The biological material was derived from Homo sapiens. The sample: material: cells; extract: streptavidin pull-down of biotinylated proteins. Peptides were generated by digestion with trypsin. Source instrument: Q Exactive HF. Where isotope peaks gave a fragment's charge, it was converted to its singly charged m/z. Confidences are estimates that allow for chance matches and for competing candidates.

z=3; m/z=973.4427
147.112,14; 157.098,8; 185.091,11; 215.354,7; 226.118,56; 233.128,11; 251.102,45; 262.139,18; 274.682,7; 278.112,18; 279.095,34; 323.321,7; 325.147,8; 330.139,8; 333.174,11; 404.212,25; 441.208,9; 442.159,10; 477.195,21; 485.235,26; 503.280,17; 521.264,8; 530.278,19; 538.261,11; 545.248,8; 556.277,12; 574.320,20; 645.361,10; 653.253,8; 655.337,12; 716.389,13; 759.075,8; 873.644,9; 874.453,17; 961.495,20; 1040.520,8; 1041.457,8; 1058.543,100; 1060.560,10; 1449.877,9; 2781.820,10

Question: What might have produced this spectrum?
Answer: DYYNPQPYPSYEGGAGTPSGTAAAVAADK
Chance of being right: 99%
Close rivals: -

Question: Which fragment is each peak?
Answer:
147.112 → y1
157.098 → internal-PS-CO
185.091 → internal-PS
226.118 → internal-PQ
251.102 → a2
262.139 → y2
278.112 → internal-YN
279.095 → b2
333.174 → y3
404.212 → y4
442.159 → b3
477.195 → internal-PSYE
485.235 → internal-PSGTAA
503.280 → y5
521.264 → y12-NH3^2
574.320 → y6
645.361 → y7
653.253 → b5
716.389 → y8
874.453 → y10
961.495 → y11
1040.520 → y12-H2O
1058.543 → y12

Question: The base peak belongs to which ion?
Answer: It is y12 at m/z 1058.543: the last 12 residues (PSGTAAAVAADK), charge 1+.

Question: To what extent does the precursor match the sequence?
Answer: The m/z should be 973.4420 in theory, so the error is +0.7 ppm.